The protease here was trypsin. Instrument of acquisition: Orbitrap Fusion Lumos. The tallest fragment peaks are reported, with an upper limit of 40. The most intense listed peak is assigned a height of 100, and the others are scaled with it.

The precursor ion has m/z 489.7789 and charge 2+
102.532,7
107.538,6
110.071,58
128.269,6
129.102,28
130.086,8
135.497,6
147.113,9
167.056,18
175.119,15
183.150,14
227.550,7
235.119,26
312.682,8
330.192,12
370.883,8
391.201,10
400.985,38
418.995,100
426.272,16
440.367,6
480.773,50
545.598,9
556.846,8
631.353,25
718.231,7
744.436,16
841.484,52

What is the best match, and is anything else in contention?
1) HPIQTINR | 99%

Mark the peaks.
110.071 (H immonium); 841.484 (y_7); 480.773 (parent-18^2); 235.119 (b_2); 631.353 (y_5); 744.436 (y_6); 175.119 (y_1); 330.192 (b_3-18)